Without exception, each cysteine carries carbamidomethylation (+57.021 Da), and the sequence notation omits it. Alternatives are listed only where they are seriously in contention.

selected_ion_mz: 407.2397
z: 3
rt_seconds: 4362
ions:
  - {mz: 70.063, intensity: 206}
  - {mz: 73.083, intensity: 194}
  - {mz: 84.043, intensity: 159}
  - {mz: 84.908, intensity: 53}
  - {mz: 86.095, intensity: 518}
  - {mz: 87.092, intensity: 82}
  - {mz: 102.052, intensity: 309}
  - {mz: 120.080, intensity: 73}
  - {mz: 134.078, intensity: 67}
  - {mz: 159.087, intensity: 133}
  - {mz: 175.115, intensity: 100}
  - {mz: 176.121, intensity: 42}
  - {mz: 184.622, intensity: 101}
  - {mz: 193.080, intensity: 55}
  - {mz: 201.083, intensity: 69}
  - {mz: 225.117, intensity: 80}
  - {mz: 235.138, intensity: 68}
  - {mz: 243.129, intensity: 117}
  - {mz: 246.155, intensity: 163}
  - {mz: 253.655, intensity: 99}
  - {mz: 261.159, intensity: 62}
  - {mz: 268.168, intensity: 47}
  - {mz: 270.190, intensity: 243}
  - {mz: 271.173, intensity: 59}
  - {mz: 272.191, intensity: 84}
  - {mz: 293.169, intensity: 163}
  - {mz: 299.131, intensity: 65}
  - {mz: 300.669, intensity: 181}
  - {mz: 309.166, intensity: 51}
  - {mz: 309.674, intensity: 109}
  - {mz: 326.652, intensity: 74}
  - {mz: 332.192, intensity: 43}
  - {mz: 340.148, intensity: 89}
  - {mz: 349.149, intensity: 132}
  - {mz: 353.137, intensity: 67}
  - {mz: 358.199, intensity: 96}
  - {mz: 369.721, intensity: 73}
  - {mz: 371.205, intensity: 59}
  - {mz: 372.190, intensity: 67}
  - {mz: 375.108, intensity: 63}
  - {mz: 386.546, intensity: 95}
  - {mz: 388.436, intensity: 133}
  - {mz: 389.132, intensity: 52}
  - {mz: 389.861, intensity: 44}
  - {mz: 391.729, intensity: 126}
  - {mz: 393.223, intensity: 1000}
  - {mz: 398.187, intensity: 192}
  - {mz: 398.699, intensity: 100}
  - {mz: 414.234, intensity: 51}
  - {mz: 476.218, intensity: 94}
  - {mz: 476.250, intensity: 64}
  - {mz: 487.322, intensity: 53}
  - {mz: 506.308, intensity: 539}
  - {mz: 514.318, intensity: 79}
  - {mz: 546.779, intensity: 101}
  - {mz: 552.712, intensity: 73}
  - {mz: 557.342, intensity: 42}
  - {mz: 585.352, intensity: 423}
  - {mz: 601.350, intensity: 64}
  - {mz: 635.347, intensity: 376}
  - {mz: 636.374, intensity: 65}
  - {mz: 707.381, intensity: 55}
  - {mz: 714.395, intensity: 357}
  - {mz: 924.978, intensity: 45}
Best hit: RIPFAELFAR, high, 90%
PTMs: none | Calculated monoisotopic mass: 1218.6873 Da | Error: +8.1 ppm | Share of listed intensity explained: 50% | Bond coverage: 6 of 9 | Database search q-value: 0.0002 | Protein: mitochondrial processing peptidase (L484_021009, W9QID6) | Position in protein: 477-486 | Neutral mass: 1218.697 Da | Order not fixed by the main ion series: R1-I2, P3-F4, A9-R10
Fragment ions:
70.06	imm. P
84.04	imm. E-H2O
86.10	imm. L/I
120.08	imm. F
246.16	y2
253.66	y4(2+)
261.16	internal LF
270.19	b2
393.22	y3
414.23	b7(2+)
506.31	y4
514.32	b4
585.35	b5
635.35	y5
714.40	b6

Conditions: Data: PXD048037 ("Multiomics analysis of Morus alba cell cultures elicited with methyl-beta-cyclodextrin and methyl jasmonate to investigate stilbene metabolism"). Sample organism: Morus alba. The proteins underwent trypsin digestion. Setup: 6550 iFunnel Q-TOF LC/MS, CID.